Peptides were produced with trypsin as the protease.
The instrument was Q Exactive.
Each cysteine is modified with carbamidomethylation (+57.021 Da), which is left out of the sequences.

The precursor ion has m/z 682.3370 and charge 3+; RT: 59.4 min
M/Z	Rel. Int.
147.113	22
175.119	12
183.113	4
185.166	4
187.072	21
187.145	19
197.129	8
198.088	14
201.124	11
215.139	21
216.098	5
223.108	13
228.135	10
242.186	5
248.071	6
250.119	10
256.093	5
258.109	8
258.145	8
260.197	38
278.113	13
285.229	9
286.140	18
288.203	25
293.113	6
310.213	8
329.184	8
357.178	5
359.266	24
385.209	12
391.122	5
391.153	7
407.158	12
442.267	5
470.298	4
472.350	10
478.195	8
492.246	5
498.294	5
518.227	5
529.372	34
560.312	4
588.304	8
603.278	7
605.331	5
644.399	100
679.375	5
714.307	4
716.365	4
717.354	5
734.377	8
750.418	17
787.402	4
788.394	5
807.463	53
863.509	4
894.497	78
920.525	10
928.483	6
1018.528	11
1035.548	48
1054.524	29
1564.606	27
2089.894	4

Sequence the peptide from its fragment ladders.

The uncharged mass of the precursor at m/z 682.3370 (3+) is 2043.989 Da.

y ladder (C-terminus first), start = water + proton (19.018):
y1 147.113: +128.095 = K
y2 260.197: +113.084 = L/I
y3 359.266: +99.069 = V
y4 472.350: +113.084 = L/I
y5 529.372: +57.022 = G
y6 644.399: +115.027 = tentatively D
y7 807.463: +163.064 = Y
y8 894.497: +87.034 = S
y9 1054.524: +160.027 = C(+57.02)
Delta (MH+ - last y): 990.47 = a gap of unknown composition

Reading from the N-terminal end, the b series starts at a proton (1.007):
b2 215.139: +214.132 = a gap that fits L/I + T (order open)
b4 442.267: +227.128 = a gap that fits A + R, or L/I + N, or Q + V (order open)
b5 605.331: +163.064 = Y
b6 734.377: +129.046 = E

Joining the ladders at b 734.377 and y 1054.524: 257.10 = a gap that fits A + W, or C(+57.02) + P, or E + Q (order open)

These steps get as far as (214.132 Da)(227.128 Da)YE(257.10 Da)CSY(115.027 Da)GLVLK, leaving the gaps open. Mass does not tell L from I, so L stands for either.

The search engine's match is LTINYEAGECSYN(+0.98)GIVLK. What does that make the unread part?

214.132: LT, 214.132 by calculation
227.128: IN, 227.127 by calculation
257.10: AGE, 257.101 by calculation
115.027: N(+0.98), 115.027 by calculation
Peptide mass: 2043.982 Da (calculated).

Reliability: 99%
Peak annotations: 147.113 y_1 | 260.197 y_2 | 359.266 y_3 | 472.350 y_4 | 529.372 y_5 | 644.399 y_6 | 807.463 y_7 | 894.497 y_8 | 1054.524 y_9 | 215.139 b_2 | 442.267 b_4 | 605.331 b_5 | 734.377 b_6 | 242.186 y_2-H2O | 197.129 b_2-H2O | 310.213 b_3-H2O | 588.304 b_5-NH3 | 716.365 b_6-H2O | 717.354 b_6-NH3 | 787.402 b_7-H2O | 187.145 a_2 | 187.072 int. GE | 228.135 int. IN | 248.071 int. CS | 250.119 int. NY-CO | 258.109 int. EAG | 278.113 int. NY | 286.140 int. N(+0.98)GI | 293.113 int. YE | 329.184 int. TIN | 385.209 int. N(+0.98)GIV | 407.158 int. NYE | 478.195 int. NYEA | 492.246 int. TINY